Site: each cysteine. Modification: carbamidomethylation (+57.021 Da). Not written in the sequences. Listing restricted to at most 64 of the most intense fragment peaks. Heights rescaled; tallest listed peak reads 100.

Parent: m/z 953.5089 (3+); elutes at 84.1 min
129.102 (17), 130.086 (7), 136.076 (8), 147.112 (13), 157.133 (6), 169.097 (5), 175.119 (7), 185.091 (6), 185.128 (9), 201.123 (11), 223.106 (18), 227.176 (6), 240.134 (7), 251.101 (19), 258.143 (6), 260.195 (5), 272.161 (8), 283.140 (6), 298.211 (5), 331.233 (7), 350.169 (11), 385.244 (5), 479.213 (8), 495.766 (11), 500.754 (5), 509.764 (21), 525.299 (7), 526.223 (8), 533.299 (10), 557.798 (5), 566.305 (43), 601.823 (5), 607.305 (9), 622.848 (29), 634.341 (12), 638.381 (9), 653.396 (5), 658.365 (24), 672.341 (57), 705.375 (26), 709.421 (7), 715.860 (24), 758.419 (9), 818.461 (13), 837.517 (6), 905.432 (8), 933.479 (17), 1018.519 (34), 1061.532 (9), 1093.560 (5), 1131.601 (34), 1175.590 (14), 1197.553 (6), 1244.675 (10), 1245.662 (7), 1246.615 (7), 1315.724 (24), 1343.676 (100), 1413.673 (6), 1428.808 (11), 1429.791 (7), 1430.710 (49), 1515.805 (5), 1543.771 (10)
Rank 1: SYVEKPNSIILAISPANQDIATSDAIK (prob. 99%)
Modifications: none
Calculated monoisotopic mass: 2857.5073 Da
Error: -0.9 ppm
Matched intensity: 91%
Backbone bonds with an ion: 22 of 26
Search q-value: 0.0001
Order not shown by the fragments: S1-Y2, P6-S8, S23-D24
Peaks accounted for: 147.112 -> y1; 260.195 -> y2; 331.233 -> y3; 533.299 -> y5; 634.341 -> y6; 705.375 -> y7; 818.461 -> y8; 933.479 -> y9; 1061.532 -> y10; 1175.590 -> y11; 1246.615 -> y12; 1343.676 -> y13; 672.341 -> y13++; 1430.710 -> y14; 715.860 -> y14++; 1543.771 -> y15; 251.101 -> b2; 350.169 -> b3; 479.213 -> b4; 607.305 -> b5; 905.432 -> b8; 1018.519 -> b9; 509.764 -> b9++; 1131.601 -> b10; 566.305 -> b10++; 1244.675 -> b11; 622.848 -> b11++; 1315.724 -> b12; 658.365 -> b12++; 1428.808 -> b13; 758.419 -> b14++; 129.102 -> y1-H2O; 130.086 -> y1-NH3; 258.143 -> y5-H2O++; 1413.673 -> y14-NH3; 500.754 -> b9-H2O++; 557.798 -> b10-NH3++; 223.106 -> a2; 157.133 -> LA-CO internal; 169.097 -> PA internal; 185.091 -> SP internal; 185.128 -> LA internal; 201.123 -> SI internal; 227.176 -> II internal; 272.161 -> AIS internal; 283.140 -> PAN internal; 298.211 -> ILA internal; 385.244 -> LAIS internal; 525.299 -> PNSII internal; 526.223 -> PANQD internal; 638.381 -> PNSIIL internal; 136.076 -> immonium Y

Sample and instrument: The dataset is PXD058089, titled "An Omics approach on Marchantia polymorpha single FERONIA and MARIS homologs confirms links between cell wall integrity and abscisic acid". The sample was sourced from Marchantia polymorpha. Proteolysis was carried out with trypsin. Instrument: Q Exactive Plus (fragmentation by HCD).